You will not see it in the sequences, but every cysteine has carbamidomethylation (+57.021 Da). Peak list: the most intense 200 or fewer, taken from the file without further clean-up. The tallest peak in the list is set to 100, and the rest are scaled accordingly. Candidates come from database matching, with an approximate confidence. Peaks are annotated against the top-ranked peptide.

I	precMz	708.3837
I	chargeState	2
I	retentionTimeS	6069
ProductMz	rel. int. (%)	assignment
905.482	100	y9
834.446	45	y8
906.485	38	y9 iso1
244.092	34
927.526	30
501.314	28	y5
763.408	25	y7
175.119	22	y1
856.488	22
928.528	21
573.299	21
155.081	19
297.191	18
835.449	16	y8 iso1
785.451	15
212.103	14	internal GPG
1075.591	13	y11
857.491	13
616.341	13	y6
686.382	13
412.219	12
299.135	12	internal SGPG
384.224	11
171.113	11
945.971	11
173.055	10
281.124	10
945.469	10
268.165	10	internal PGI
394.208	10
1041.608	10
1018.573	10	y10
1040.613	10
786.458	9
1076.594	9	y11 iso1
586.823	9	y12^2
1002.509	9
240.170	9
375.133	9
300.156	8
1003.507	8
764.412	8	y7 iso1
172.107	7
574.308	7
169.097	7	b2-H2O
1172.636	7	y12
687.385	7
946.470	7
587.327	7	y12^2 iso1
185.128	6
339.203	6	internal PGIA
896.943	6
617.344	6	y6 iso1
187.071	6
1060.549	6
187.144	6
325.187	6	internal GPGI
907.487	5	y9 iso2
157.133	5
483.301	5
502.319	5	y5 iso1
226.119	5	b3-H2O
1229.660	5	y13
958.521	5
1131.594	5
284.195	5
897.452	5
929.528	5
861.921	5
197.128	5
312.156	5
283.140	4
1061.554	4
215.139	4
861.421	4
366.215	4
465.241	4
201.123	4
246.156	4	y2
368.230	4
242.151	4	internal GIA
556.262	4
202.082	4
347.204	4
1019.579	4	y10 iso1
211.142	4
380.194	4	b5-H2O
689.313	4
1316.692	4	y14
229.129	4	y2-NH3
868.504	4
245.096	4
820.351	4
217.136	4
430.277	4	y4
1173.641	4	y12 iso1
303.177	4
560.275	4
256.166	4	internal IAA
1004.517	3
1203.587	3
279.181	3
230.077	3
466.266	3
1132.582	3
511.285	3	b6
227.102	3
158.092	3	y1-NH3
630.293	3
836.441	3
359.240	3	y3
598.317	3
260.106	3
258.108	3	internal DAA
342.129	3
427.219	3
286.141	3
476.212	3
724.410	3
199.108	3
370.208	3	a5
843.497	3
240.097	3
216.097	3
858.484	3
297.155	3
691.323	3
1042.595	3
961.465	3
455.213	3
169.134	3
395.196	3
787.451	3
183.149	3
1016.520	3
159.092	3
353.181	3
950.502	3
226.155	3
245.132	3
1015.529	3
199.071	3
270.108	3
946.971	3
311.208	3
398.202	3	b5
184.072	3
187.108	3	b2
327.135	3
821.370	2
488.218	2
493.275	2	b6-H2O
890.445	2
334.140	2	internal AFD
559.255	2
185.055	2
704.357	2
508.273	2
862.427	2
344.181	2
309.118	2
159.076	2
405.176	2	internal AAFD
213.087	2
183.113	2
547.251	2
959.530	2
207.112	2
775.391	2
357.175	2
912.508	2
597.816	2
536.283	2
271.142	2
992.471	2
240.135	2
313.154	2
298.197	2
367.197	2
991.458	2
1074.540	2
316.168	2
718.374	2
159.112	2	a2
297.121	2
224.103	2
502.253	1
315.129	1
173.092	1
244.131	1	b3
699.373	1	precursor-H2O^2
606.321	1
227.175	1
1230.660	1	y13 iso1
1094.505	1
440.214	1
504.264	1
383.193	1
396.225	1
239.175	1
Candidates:
  VSGPGIAAFDAAIAR (confident, 99%)
Mods: none | Calculated monoisotopic mass: 1414.7569 Da | Mass error: -2.8 ppm | Explained intensity: 40% | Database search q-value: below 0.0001 | Protein's organism: Ruegeria pomeroyi
Apparently also in the isolation window: DGAMLAAVLPETAR, charge 2, m/z 707.87; its peaks: b2 173.055, b3 244.092, y3 347.204, b4 375.133, b5 488.218, b6 559.255, y5 573.299, b7 630.293, y6 686.382, y7 785.451, y8 856.488, y9 927.526, y10 1040.613

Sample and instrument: The study's record names Alteromonas macleodii and Ruegeria pomeroyi DSS-3. Digestion of the proteins employed trypsin. MS/MS acquired on Orbitrap Fusion.